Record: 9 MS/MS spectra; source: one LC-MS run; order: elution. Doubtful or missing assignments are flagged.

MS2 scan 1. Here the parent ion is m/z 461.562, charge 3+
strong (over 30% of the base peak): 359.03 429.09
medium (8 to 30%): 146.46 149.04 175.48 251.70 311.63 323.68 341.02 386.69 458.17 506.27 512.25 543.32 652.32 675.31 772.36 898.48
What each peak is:
512.25,y(4)
675.31,y(5) +Y
772.36,y(6) +P
386.69,y(6)(2+)
506.27,b(5)-18
Putative peptide: HTLATSPYSSYR - highly likely, 90%
Mods: none; Calculated mass: 1381.6626 Da; Share of listed intensity explained: 25%; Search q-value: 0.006; Neutral mass: 1381.664 Da

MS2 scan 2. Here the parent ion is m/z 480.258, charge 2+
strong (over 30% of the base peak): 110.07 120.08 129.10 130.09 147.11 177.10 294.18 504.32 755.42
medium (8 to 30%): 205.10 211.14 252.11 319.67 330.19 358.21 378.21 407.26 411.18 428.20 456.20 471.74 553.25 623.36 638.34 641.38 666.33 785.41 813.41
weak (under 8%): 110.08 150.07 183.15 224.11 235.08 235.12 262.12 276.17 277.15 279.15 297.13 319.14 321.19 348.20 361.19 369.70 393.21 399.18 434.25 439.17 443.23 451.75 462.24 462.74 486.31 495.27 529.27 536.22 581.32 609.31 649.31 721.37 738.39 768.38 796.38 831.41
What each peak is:
147.11,y(1) +K
294.18,y(2) +F
407.26,y(3) +L
504.32,y(4) +P
641.38,y(5) +H
321.19,y(5)(2+)
755.42,y(6) +N
378.21,y(6)(2+)
451.75,y(7)(2+) +F
205.10,b(2) +GF
319.14,b(3) +N
456.20,b(4) +H
553.25,b(5) +P
666.33,b(6) +L
813.41,b(7) +F
129.10,y(1)-18
130.09,y(1)-17
276.17,y(2)-18
277.15,y(2)-17
486.31,y(4)-18
738.39,y(6)-17
369.70,y(6)-17(2+)
443.23,y(7)-17(2+)
439.17,b(4)-17
536.22,b(5)-17
649.31,b(6)-17
796.38,b(7)-17
177.10,a(2)
428.20,a(4)
638.34,a(6)
785.41,a(7)
471.74,p-17(2+)
183.15,int(PL-28)
211.14,int(PL)
224.11,int(NH-28)
235.12,int(HP)
252.11,int(NH)
262.12,int(FN)
348.20,int(HPL)
358.21,int(PLF)
399.18,int(FNH)
462.24,int(NHPL)
495.27,int(HPLF)
110.07,H immonium
120.08,F immonium
Putative peptide: GFNHPLFK - almost certain, 99%
Mods: none; Calculated mass: 958.5025 Da; Share of listed intensity explained: 89%; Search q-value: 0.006; Neutral mass: 958.501 Da

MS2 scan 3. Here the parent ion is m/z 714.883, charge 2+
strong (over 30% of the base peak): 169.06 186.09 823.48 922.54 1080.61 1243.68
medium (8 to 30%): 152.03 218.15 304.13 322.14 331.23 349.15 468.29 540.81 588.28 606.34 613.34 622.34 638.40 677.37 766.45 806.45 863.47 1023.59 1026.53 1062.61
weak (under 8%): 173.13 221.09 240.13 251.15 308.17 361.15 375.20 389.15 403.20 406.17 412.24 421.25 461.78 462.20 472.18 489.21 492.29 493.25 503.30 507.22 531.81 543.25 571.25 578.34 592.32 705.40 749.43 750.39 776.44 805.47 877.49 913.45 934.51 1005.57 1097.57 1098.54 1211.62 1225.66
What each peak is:
218.15,y(2) +AK
331.23,y(3) +I
468.29,y(4) +H
638.40,y(6) +GL
766.45,y(7) +Q
823.48,y(8) +G
412.24,y(8)(2+)
922.54,y(9) +V
461.78,y(9)(2+)
1023.59,y(10) +T
1080.61,y(11) +G
540.81,y(11)(2+)
1243.68,y(12) +Y
622.34,y(12)(2+)
186.09,b(2) +GQ
349.15,b(3) +Y
406.17,b(4) +G
507.22,b(5) +T
1098.54,b(11)
1211.62,b(12) +I
749.43,y(7)-17
806.45,y(8)-17
1005.57,y(10)-18
503.30,y(10)-18(2+)
1062.61,y(11)-18
531.81,y(11)-18(2+)
1225.66,y(12)-18
613.34,y(12)-18(2+)
677.37,y(13)-18(2+)
169.06,b(2)-17
389.15,b(4)-17
489.21,b(5)-18
588.28,b(6)-18
221.09,int(YG)
251.15,int(LH)
304.13,int(YGT-18)
308.17,int(GLH)
322.14,int(YGT)
421.25,int(GLHI)
Putative peptide: GQYGTVGQGLHIAK - almost certain, 99%
Mods: none; Calculated mass: 1427.7521 Da; Share of listed intensity explained: 81%; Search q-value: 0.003; Neutral mass: 1427.751 Da

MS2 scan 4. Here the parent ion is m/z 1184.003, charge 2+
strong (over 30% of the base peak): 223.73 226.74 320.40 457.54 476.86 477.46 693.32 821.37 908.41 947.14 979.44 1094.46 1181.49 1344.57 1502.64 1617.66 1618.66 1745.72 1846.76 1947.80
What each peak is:
693.32,y(6)
821.37,y(8) +GA
908.41,y(9) +S
979.44,y(10) +A
1094.46,y(11) +D
1181.49,y(12) +S
1344.57,y(13) +Y
1502.64,y(15) +GT
1617.66,y(16) +D
1745.72,y(18) +GA
1846.76,y(19) +T
1947.80,y(20) +T
1618.66,y(16) 13C
Putative peptide: GGSAFTTGADGTYSDASGASENSTR - almost certain, 99%
Mods: none; Calculated mass: 2365.9895 Da; Share of listed intensity explained: 77%; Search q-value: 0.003; Neutral mass: 2365.991 Da

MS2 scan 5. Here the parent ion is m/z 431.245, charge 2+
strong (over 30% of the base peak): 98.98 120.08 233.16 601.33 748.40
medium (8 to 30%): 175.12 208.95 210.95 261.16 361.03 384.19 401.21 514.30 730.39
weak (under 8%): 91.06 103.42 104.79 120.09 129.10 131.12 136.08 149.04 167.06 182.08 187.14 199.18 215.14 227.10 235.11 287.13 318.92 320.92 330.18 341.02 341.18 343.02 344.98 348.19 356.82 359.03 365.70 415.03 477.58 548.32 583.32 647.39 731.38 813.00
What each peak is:
175.12,y(1) +R
401.21,y(3) +PE
514.30,y(4) +L
601.33,y(5) +S
748.40,y(6) +F
261.16,b(2) +IF
348.19,b(3) +S
287.13,y(2)-17
384.19,y(3)-17
583.32,y(5)-18
730.39,y(6)-18
365.70,y(6)-18(2+)
330.18,b(3)-18
233.16,a(2)
227.10,int(PE)
235.11,int(FS)
120.08,F immonium
Putative peptide: IFSLPER - highly likely, 85%
Mods: none; Calculated mass: 860.4756 Da; Share of listed intensity explained: 63%; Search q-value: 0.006; Neutral mass: 860.475 Da

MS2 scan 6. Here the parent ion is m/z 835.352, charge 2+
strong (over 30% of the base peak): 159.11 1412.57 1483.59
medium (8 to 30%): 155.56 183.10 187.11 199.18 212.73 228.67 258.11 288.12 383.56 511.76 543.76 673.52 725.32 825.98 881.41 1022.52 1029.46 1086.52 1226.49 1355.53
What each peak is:
725.32,y(5)
881.41,y(7) +GV
1226.49,y(10) +DDD
1355.53,y(11) +E
1412.57,y(12) +G
1483.59,y(13) +A
187.11,b(2) +SV
159.11,a(2)
258.11,int(AGE)
Putative peptide: SVAGEDDDGVNWYDK - highly likely, 90%
Mods: none; Calculated mass: 1668.6904 Da; Share of listed intensity explained: 59%; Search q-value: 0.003; Neutral mass: 1668.689 Da

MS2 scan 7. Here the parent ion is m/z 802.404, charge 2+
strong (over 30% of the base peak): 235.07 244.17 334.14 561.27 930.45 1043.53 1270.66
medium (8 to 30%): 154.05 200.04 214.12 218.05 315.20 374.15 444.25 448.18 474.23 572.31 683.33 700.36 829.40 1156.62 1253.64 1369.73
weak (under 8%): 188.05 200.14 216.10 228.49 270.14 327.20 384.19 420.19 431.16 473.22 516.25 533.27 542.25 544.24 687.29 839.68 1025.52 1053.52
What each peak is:
244.17,y(2) +PK
315.20,y(3) +A
444.25,y(4) +E
572.31,y(5) +Q
700.36,y(6) +Q
829.40,y(7) +E
930.45,y(8) +T
1043.53,y(9) +L
1156.62,y(10) +I
1270.66,y(11) +N
1369.73,y(12) +V
235.07,b(2) +SM[+15.9949]
334.14,b(3) +V
448.18,b(4) +N
561.27,b(5) +I
683.33,y(6)-17
1025.52,y(9)-18
1253.64,y(11)-17
270.14,b(3)-64
384.19,b(4)-64
431.16,b(4)-17
544.24,b(5)-17
420.19,a(4)
533.27,a(5)
214.12,int(VN)
327.20,int(VNI)
Putative peptide: SM[+15.9949]VNILTEQQEAPK - almost certain, 99%
Mods: oxidation on M2; Calculated mass: 1602.7923 Da; Share of listed intensity explained: 84%; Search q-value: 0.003; Neutral mass: 1602.793 Da

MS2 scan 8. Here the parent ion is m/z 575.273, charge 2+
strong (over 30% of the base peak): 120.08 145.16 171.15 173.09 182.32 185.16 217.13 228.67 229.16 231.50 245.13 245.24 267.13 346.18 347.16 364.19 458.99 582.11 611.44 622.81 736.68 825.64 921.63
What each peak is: none made
Putative peptide: not identified
Neutral mass: 1148.531 Da

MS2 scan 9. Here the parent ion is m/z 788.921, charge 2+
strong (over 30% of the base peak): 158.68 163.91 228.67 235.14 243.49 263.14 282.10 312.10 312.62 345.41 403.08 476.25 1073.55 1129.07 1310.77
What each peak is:
476.25,y(5)
1073.55,y(11)
263.14,b(2) +YV
235.14,a(2)
Putative peptide: YVAGLQDVAALGSGQK - about even, 60%
Neutral mass: 1575.827 Da

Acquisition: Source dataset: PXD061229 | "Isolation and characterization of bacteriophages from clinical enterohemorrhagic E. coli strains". Phages purified on CsCl gradient, dialyzed, acetone precipitated, urea denatured, reduced/alkylated, C18 SPE cleanup, overnight trypsin digestion; nano-LC on C18 EasySpray column, 90 min gradient, DDA on Orbitrap Fusion Lumos. Recorded for this sample: organism: Escherichia phage; strain: phi296; material: CsCl-purified phage particles; shiga toxin gene: absent. Proteins were digested with trypsin. The instrument in this experiment was Orbitrap Fusion Lumos; ions were fragmented by HCD.